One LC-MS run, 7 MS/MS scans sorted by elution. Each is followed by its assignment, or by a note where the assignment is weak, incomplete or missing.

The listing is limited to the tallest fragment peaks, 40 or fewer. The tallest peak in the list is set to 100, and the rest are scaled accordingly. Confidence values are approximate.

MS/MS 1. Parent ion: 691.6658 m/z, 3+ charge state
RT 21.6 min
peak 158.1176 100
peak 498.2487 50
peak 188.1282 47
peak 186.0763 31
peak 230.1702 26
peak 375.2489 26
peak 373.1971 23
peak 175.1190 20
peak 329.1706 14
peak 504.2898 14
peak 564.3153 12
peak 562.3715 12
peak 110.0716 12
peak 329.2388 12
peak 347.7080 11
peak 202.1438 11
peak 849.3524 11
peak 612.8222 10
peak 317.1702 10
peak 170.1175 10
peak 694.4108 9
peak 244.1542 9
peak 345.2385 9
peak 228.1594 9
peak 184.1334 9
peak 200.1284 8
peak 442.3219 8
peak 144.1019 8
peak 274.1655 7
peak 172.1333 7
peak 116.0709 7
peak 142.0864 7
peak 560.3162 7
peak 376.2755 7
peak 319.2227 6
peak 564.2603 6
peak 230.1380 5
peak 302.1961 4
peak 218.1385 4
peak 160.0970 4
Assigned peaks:
| m/z | ion |
|---|---|
| 175.1190 | y1 +R |
| 849.3524 | y7 |
| 329.2388 | b1 +[+229.1629]-V |
| 442.3219 | b2 +I |
| 694.4108 | b4 +HD |
| 347.7080 | b4++ |
| 612.8222 | b8++ |
| 110.0716 | imm. H |
| 230.1702 | whole tag |
Likeliest peptide: [+229.1629]-VIHDVC[+57.0215]RN[+0.9840]GEC[+57.0215]VNDR
ID confidence: about even, 50%

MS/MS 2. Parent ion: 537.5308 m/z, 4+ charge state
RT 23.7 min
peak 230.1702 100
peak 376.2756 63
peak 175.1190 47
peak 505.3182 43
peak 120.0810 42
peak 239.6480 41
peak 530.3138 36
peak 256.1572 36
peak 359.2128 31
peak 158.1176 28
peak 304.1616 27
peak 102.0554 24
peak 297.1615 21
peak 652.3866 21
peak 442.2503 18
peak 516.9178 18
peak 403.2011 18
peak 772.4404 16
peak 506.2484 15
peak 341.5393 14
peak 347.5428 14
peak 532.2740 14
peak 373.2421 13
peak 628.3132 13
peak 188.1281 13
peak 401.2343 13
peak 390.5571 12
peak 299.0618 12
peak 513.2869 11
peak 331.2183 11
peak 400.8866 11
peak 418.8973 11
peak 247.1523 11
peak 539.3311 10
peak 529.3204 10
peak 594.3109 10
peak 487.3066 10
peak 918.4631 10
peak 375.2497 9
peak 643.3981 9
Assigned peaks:
| m/z | ion |
|---|---|
| 175.1190 | y1 +R |
| 403.2011 | y8++ |
| 530.3138 | b4 |
| 120.0810 | imm. F |
| 230.1702 | whole tag |
Likeliest peptide: [+229.1629]-GVSGFPGADGIPGHPGQGGPR selected as M+1
ID confidence: about even, 40%

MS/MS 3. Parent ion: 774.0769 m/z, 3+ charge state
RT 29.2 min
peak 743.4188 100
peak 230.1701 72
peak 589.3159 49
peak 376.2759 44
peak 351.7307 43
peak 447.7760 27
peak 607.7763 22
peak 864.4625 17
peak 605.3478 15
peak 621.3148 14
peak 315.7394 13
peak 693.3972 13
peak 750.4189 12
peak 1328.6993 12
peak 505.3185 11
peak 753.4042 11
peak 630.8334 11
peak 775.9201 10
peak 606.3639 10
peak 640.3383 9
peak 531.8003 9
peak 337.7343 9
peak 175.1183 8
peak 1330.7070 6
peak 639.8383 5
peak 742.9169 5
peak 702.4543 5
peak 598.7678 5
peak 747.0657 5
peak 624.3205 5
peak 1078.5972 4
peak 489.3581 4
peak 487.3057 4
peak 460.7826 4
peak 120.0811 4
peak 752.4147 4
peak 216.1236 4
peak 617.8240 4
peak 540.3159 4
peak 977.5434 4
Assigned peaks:
| m/z | ion |
|---|---|
| 376.2759 | y1 +K[+229.1629] |
| 505.3185 | y2 +E |
| 606.3639 | y3 +T |
| 693.3972 | y4 +S |
| 750.4189 | y5 +G |
| 864.4625 | y6 +N |
| 977.5434 | y7 +L |
| 1078.5972 | y8 +T |
| 702.4543 | b2 +[+229.1629]-K[+229.1629]D |
| 351.7307 | b2++ |
| 621.3148 | b6++ |
| 487.3057 | y2-H2O |
| 230.1701 | whole tag |
Likeliest peptide: [+229.1629]-K[+229.1629]DM[+15.9949]YNDTLNGSTEK[+229.1629] selected as M+1
ID confidence: almost certain, 99%

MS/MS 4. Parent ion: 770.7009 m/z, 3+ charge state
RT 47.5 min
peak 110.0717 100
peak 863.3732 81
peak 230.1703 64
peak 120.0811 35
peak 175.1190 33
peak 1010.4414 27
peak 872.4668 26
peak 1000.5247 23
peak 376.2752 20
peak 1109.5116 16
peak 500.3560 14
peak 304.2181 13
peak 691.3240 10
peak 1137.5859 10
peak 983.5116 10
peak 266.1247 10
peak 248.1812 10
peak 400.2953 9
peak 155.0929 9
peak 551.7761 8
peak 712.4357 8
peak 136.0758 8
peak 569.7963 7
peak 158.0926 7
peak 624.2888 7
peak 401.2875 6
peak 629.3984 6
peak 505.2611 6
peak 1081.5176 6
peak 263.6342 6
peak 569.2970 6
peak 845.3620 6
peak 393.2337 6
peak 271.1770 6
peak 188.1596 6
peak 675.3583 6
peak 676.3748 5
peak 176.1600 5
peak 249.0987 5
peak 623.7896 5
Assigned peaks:
| m/z | ion |
|---|---|
| 175.1190 | y1 +R |
| 401.2875 | y3 +LL |
| 500.3560 | y4 +V |
| 629.3984 | y5 +E |
| 505.2611 | b2 +[+229.1629]-GW[+31.9898] |
| 691.3240 | b4 +GE |
| 863.3732 | b6 +GD |
| 1010.4414 | b7 +F |
| 1109.5116 | b8 +V |
| 623.7896 | b9++ +H |
| 158.0926 | y1-NH3 |
| 271.1770 | y2-NH3 |
| 712.4357 | y6-CH4SO |
| 872.4668 | y7-CH4SO |
| 1000.5247 | y8-CH4SO |
| 1137.5859 | y9-CH4SO |
| 845.3620 | b6-H2O |
| 1081.5176 | a8 |
| 266.1247 | int. HQ |
| 110.0717 | imm. H |
| 120.0811 | imm. F |
| 230.1703 | whole tag |
| 624.2888 | b9++ 13C |
Likeliest peptide: [+229.1629]-GW[+31.9898]GEGDFVHQC[+57.0215]M[+15.9949]EVLLR
ID confidence: highly likely, 85%

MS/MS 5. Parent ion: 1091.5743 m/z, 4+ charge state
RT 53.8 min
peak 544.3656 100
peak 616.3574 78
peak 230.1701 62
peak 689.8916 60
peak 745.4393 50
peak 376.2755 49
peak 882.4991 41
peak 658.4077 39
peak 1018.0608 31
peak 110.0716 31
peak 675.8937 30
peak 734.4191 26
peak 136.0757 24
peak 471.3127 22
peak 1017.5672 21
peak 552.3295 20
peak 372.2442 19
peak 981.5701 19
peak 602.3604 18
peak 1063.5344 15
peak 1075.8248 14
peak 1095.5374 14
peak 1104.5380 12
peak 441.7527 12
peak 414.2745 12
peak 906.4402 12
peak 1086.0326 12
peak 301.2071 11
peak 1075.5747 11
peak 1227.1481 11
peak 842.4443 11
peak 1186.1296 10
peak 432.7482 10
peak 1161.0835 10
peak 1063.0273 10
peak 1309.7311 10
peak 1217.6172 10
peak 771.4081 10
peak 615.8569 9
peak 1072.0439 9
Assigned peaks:
| m/z | ion |
|---|---|
| 376.2755 | y1 +K[+229.1629] |
| 544.3656 | y3 +PA |
| 658.4077 | y4 +N |
| 745.4393 | y5 +S |
| 882.4991 | y6 +H |
| 441.7527 | y6++ |
| 981.5701 | y7 +V |
| 1309.7311 | y11 |
| 906.4402 | b6 |
| 432.7482 | y6-H2O++ |
| 771.4081 | b5-CH4SO |
| 842.4443 | b6-CH4SO |
| 110.0716 | imm. H |
| 136.0757 | imm. Y |
| 230.1701 | whole tag |
Likeliest peptide: [+229.1629]-M[+15.9949]TVEEAVAEGVIDRDTASSILTYQVQTGGIVHSNPAK[+229.1629] selected as M+2
ID confidence: about even, 60%

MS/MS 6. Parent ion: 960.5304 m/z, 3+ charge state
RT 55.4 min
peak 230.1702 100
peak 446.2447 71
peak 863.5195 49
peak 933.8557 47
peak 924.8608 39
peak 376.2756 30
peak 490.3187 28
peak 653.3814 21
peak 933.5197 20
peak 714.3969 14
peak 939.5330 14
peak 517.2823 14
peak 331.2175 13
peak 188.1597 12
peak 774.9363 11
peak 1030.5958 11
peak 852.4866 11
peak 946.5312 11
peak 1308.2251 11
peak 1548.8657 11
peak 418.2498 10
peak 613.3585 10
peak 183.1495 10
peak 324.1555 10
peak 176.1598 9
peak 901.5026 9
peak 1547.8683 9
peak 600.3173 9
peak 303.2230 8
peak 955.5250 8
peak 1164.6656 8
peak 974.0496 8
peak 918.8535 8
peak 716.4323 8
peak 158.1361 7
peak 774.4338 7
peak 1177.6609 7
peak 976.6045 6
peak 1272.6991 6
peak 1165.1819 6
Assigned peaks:
| m/z | ion |
|---|---|
| 376.2756 | y1 +K[+229.1629] |
| 490.3187 | y2 +N |
| 653.3814 | y3 +Y |
| 863.5195 | y5 +PL |
| 976.6045 | y6 +L |
| 1547.8683 | y11 |
| 774.4338 | y11++ |
| 852.4866 | y12++ +R |
| 331.2175 | b1 +[+229.1629]-T |
| 446.2447 | b2 +D |
| 517.2823 | b3 +A |
| 600.3173 | b4-CH4SO |
| 303.2230 | a1 |
| 418.2498 | a2 |
| 324.1555 | int. PPE |
| 230.1702 | whole tag |
| 774.9363 | y11++ 13C |
| 1548.8657 | y11 13C |
Likeliest peptide: [+229.1629]-TDAM[+15.9949]RLLERPPEFTLPLYNK[+229.1629] selected as M+1
ID confidence: highly likely, 85%

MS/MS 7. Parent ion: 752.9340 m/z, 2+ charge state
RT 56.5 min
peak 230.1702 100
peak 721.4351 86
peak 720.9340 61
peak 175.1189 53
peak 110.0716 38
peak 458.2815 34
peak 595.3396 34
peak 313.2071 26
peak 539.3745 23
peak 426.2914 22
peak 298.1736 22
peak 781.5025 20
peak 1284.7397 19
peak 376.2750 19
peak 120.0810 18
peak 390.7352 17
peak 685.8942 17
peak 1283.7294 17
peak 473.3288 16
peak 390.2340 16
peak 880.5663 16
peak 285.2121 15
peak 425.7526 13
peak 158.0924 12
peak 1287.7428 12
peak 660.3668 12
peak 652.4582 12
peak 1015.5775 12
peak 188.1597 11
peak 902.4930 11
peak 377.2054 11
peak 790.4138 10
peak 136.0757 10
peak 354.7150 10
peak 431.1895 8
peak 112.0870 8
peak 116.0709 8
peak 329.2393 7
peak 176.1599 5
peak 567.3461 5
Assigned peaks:
| m/z | ion |
|---|---|
| 175.1189 | y1 +R |
| 660.3668 | y6 |
| 902.4930 | y8 +LE |
| 1015.5775 | y9 +L |
| 377.2054 | b1 +[+229.1629]-M[+15.9949] |
| 158.0924 | y1-NH3 |
| 431.1895 | y4-NH3 |
| 426.2914 | b2-CH4SO |
| 539.3745 | b3-CH4SO |
| 652.4582 | b4-CH4SO |
| 781.5025 | b5-CH4SO |
| 880.5663 | b6-CH4SO |
| 720.9340 | precursor-CH4SO++ |
| 112.0870 | imm. R-NH3 |
| 230.1702 | whole tag |
| 721.4351 | precursor-CH4SO++ 13C |
Likeliest peptide: [+229.1629]-M[+15.9949]LLLEVISGER
ID confidence: highly likely, 90%

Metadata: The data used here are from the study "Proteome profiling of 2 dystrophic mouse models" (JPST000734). Derived from Mus musculus. The sample: strain: C57BL/6 background; material: tibialis anterior muscle; health: mixed: healthy and Duchenne muscular dystrophy models; multiplexed genotypes: wild type, mdx, mdx52 (3 mice each); fraction: IEF fraction 53. Proteins were cut into peptides with trypsin. Fragmentation was carried out by HCD, with Q Exactive as the instrument.